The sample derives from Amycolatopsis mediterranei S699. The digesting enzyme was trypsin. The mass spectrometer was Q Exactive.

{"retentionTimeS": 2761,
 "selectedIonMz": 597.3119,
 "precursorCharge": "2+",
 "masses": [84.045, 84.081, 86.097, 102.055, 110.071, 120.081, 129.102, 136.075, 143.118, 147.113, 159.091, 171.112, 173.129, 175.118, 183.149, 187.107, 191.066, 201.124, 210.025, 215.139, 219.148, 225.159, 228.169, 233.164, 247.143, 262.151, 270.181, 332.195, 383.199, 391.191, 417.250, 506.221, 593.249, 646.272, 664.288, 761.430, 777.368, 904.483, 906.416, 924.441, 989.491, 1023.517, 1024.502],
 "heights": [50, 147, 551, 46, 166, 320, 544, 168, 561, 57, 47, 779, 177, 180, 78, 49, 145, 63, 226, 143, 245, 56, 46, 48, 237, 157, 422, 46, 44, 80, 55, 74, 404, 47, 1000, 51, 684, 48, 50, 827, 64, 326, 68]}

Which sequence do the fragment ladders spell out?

From precursor m/z 597.3119 and charge 2+, the neutral mass comes to 1192.609 Da.

We read the y series from the C-terminus, starting from water plus a proton (19.018):
y1 175.118: +156.100 = R
y2 262.151: +87.033 = S
y3 391.191: +129.040 = E
y4 506.221: +115.030 = D
y5 593.249: +87.028 = S
y6 664.288: +71.039 = A
y7 777.368: +113.080 = L/I
y8 924.441: +147.073 = F
y9 1023.517: +99.076 = V
From the final y ion to the whole peptide (MH+): 170.10 = a gap consistent with A + V, or G + L/I

b series, N-terminal end first, starting from the mass of a proton (1.007):
b2 171.112: +170.105 = a gap consistent with A + V, or G + L/I
b3 270.181: +99.069 = V
b4 417.250: +147.069 = F

What the steps support is (170.105 Da)VFLASDESR; they leave the rest open. L stands for leucine or isoleucine, which have the same mass.

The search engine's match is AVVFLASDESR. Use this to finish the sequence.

AV weighs 170.106, for the gap of 170.105.
Whole peptide: calculated 1192.609 Da, measured 1192.609.

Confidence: 0.99
Annotation: y1 175.118; y2 262.151; y3 391.191; y4 506.221; y5 593.249; y6 664.288; y7 777.368; y8 924.441; y9 1023.517; b2 171.112; b3 270.181; b4 417.250; y6-H2O 646.272; y8-H2O 906.416; a2 143.118; int VF-CO 219.148; int VF 247.143; int FLA 332.195; immonium E-H2O 84.045; immonium L/I 86.097; immonium E 102.055; immonium F 120.081